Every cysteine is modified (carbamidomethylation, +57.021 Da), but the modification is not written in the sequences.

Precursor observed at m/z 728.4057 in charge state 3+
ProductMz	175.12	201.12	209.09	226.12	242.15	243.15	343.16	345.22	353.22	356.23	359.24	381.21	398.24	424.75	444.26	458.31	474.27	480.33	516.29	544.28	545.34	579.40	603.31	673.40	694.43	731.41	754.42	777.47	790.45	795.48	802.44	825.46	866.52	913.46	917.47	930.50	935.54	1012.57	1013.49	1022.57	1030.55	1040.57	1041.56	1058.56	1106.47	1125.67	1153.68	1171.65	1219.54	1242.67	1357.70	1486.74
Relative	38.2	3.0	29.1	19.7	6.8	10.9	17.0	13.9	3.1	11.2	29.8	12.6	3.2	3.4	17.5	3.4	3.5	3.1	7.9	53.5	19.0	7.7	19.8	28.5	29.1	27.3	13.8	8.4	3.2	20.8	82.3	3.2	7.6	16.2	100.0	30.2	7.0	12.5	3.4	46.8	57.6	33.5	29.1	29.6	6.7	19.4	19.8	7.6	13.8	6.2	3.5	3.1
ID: RPLLVDTASSLLDEQSLAVR
Estimated confidence: 99%
PTMs: none
Molecular formula: C94H163N27O32
Error: -0.2 ppm
Explained intensity: 51%
Backbone bonds with an ion: 14 of 19
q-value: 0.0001
Measured neutral mass: 2182.195 Da
Assigned peaks:
175.12 → y1
201.12 → internal SL
345.22 → y3
398.24 → b7++
424.75 → b8-H2O++
458.31 → y4
480.33 → b4
545.34 → y5
579.40 → b5
673.40 → y6
694.43 → b6
777.47 → b7-H2O
795.48 → b7
802.44 → y7
866.52 → b8
917.47 → y8
935.54 → b9-H2O
1022.57 → b10-H2O
1030.55 → y9
1040.57 → b10

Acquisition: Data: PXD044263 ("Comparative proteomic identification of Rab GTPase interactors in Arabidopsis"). Origin (species): Arabidopsis thaliana. Recorded for this sample: strain: Col-0; material: roots; treatment: naphthyl acetic acid; dose: 5 µM; time: 3 days after treatment (17 days growth); medium: 0.3x Murashige and Skoog, 1% sucrose, liquid; extract: anti-GFP co-immunoprecipitation of crosslinked microsomes. Cleavage enzyme: trypsin. Note that the instrument was Q Exactive.